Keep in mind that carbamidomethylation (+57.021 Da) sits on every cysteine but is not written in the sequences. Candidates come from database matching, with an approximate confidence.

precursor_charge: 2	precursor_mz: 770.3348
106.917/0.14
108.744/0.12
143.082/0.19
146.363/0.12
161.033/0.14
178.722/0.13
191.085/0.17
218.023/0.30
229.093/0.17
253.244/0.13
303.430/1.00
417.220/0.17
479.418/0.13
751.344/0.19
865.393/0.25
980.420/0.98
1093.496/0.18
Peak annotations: y3+ +NQR 417.220, y6+ +GYN 751.344, y7+ +N 865.393, y8+ +D 980.420, y9+ +I 1093.496, a2+ 191.085, int. NN 229.093
Top hit: SMNNIDNGYNNQR - 90%
Molecular formula: C60H94N22O24S
Intensity explained: 47%
Bond coverage: 5 of 12
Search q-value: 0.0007
Species: Drosophila virilis
Order not fixed by the main ion series: S1-N4, G8-N10, N11-R13

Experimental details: Biological source: Drosophila virilis. FLAG pull-down; on-bead trypsin digestion, reduction, alkylation, desalting; Ultimate 3000 nanoLC, 15 cm ReproSil C18-AQ column, 50-min acetonitrile gradient; Q Exactive HF, data-dependent top-10 acquisition, label-free. Recorded for this sample: treatment: FLAG pull-down of MSL2vir-FLAG; extract: anti-FLAG affinity purification, on-bead tryptic digest. Digestion: trypsin. Data were collected with HCD fragmentation on Q Exactive HF.